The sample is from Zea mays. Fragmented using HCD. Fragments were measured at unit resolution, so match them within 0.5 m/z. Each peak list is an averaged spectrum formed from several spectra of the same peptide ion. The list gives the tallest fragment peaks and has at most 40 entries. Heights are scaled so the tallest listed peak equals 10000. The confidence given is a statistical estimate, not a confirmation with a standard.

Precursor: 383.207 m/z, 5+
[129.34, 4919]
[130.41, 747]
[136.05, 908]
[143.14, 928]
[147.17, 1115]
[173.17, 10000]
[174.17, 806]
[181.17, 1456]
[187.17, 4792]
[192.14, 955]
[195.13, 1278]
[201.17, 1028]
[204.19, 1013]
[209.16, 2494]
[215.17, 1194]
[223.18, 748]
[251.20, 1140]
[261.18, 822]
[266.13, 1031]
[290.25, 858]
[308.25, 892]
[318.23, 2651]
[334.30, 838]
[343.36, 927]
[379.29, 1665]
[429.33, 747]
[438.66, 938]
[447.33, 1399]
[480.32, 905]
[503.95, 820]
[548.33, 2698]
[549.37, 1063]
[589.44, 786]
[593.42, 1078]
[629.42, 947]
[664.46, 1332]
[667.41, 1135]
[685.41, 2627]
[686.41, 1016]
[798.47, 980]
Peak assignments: 147.17 = y1; 173.17 = a2; 187.17 = y2-NH3; 201.17 = b2; 204.19 = y2; 261.18 = y3; 318.23 = y4; 343.36 = y7 2+; 429.33 = b4; 447.33 = y5; 480.32 = b10-H2O 2+; 503.95 = y10 2+; 548.33 = y6; 549.37 = y6 13C; 667.41 = y7-H2O; 685.41 = y7; 686.41 = y7 13C; 798.47 = y8
Assignment: ISLDVAHGIAHLHTEGGGK
Reliability: 99%
PTMs: none; Calculated monoisotopic mass: 1910.9963 Da; Explained intensity: 56%; Bonds covered: 11 of 18; Order not fixed by the main ion series: I1-S2, L3-D4, V5-I9, A10-H11